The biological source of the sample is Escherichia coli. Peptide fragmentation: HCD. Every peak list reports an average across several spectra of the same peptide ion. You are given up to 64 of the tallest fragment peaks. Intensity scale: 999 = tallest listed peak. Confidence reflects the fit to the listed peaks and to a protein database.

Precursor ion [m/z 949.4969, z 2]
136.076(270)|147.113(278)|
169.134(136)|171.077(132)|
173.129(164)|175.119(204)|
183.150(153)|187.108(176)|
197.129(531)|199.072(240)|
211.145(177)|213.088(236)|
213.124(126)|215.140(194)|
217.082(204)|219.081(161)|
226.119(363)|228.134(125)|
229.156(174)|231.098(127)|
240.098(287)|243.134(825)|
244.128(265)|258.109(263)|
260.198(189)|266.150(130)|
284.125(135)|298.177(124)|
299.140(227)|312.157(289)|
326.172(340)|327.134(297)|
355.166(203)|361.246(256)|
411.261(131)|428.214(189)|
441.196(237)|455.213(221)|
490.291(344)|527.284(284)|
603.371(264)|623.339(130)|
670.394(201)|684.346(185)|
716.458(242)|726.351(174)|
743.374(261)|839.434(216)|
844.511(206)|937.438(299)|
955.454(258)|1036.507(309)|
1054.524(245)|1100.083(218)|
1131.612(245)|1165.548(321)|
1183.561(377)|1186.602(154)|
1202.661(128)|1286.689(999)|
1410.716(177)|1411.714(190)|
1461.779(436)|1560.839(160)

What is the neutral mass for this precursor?
1896.979 Da, i.e. (m/z − 1.00728) × 2.

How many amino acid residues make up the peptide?
It has 18 residues.

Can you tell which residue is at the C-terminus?
Lysine, i.e. K.

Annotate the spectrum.
147.113 = y_1+ +K; 260.198 = y_2+ +I; 361.246 = y_3+ +T; 490.291 = y_4+ +E; 603.371 = y_5+ +I; 716.458 = y_6+ +L; 844.511 = y_7+ +Q; 1131.612 = y_10+ +SAE; 1202.661 = y_11+ +A; 1461.779 = y_14+ +TGT; 1560.839 = y_15+ +V; 1286.689 = y_12-NH3+

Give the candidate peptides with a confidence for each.
EAHVTGTASAEQLIETIK (0.99)